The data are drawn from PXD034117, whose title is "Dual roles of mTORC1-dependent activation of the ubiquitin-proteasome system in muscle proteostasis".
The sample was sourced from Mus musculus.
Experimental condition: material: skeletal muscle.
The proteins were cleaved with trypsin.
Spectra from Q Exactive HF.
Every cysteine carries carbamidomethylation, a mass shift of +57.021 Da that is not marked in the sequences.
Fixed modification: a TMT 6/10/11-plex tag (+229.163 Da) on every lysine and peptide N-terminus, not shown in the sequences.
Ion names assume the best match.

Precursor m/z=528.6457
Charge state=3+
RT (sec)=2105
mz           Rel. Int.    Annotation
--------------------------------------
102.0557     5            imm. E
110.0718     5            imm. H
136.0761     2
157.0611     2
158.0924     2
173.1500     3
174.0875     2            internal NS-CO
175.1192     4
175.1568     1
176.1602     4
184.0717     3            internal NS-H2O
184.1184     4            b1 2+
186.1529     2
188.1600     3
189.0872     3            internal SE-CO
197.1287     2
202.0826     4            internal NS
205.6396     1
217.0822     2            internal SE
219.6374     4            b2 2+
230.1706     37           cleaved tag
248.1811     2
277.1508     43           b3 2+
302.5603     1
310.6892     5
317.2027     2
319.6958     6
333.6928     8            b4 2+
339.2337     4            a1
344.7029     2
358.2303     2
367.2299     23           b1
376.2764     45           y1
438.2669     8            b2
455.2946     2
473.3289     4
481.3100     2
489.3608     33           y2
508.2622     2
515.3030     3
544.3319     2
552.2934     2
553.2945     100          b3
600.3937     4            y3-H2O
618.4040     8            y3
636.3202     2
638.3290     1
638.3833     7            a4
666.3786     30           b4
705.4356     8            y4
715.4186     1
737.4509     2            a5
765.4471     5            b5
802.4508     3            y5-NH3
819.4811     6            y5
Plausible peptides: {"HADLVNSELK": "very high, 99%"}
Mods: only the fixed ones
Theoretical neutral mass: 1582.9085 Da
Bond coverage: 9 of 9
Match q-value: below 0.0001
Species: Mus musculus
Precursor neutral mass: 1582.915 Da